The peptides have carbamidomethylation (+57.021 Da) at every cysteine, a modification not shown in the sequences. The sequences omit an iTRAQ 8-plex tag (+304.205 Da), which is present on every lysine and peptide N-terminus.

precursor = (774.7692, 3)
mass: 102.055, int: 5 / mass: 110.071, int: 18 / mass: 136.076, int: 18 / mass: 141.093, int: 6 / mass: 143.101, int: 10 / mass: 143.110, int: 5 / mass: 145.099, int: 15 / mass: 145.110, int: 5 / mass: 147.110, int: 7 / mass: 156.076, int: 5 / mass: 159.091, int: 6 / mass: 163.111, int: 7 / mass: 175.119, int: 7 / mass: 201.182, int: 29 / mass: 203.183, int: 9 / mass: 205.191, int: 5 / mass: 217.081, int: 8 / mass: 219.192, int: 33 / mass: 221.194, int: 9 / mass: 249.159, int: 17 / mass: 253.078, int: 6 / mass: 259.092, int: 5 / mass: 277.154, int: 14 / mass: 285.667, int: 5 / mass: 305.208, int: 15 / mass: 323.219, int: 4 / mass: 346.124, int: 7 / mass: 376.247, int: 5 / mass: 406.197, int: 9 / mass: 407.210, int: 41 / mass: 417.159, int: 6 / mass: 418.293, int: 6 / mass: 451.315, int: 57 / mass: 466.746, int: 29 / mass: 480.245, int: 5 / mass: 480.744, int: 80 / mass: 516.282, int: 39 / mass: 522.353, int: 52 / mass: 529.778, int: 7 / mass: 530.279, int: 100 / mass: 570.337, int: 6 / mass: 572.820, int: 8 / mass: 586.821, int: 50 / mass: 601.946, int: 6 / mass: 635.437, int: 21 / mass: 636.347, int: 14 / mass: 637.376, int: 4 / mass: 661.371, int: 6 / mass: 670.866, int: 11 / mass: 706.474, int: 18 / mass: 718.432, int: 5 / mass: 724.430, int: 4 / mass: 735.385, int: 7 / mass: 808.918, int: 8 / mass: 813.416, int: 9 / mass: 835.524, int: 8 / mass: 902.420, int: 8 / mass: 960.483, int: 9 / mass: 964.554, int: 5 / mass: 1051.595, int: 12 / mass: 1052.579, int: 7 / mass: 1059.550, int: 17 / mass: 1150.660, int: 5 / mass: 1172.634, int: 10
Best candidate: AGHAGDFVIVSEEAIAK, very high, 99%
Modifications: only the fixed ones
Elemental formula: C90[13C]14H168N26[15N]2O31
Calculated mass: 2321.2841 Da
Error: +0.7 ppm
Explained intensity: 62%
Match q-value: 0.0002
Protein's organism: Penaeus vannamei
Order taken from the database: G2-H3, A4-D6
Assigned peaks: {"E immonium": 102.055, "H immonium": 110.071, "internal-SE": 217.081, "internal-EE": 259.092, "b3++": 285.667, "internal-SEE": 346.124, "b1": 376.247, "b6++": 407.210, "internal-SEEA": 417.159, "y1": 451.315, "b7++": 480.744, "y2": 522.353, "b8++": 530.279, "b3": 570.337, "b9++": 586.821, "y3": 635.437, "b10++": 636.347, "b11-H2O++": 670.866, "y4": 706.474, "b12-H2O++": 735.385, "b13++": 808.918, "b6": 813.416, "y5": 835.524, "b7": 960.483, "y6": 964.554, "y7": 1051.595, "b8": 1059.550, "y8": 1150.660, "b9": 1172.634}

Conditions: Sample source (organism): Penaeus vannamei. The sample: material: hepatopancreas; treatment: white spot syndrome virus infection; time: 12 h post infection. The enzyme used for digestion was trypsin. The experiment used Q Exactive HF as its mass spectrometer.